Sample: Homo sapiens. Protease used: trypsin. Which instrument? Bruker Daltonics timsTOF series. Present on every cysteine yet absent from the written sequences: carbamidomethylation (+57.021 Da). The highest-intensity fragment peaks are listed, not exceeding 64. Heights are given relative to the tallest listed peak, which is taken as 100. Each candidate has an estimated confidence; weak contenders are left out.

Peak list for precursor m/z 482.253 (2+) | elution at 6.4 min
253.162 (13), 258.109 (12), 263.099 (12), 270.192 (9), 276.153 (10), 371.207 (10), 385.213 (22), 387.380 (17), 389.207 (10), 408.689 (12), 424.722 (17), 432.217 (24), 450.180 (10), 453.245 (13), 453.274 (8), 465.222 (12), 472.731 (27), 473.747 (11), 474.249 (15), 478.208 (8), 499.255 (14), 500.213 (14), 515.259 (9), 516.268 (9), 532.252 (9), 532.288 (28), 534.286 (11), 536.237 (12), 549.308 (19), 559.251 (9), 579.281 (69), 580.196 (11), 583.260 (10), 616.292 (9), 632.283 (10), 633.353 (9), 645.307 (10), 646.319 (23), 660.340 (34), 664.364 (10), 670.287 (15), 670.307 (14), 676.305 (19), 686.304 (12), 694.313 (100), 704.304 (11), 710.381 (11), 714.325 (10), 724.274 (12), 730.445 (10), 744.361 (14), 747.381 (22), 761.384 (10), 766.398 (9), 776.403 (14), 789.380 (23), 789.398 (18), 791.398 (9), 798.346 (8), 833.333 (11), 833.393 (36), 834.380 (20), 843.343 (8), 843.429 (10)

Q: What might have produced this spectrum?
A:
1) LRDFQER (confidence 95%)

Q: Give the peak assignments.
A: 253.16 = b2-NH3 | 270.19 = b2 | 385.21 = b3 | 432.22 = y3 | 473.75 = precursor-NH3++ | 515.26 = b4-NH3 | 532.29 = b4 | 579.28 = y4 | 660.34 = b5 | 676.31 = y5-H2O | 694.31 = y5 | 761.38 = a6 | 789.38 = b6 | 833.39 = y6-NH3

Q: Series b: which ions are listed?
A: b2, b3, b4, b5 and b6.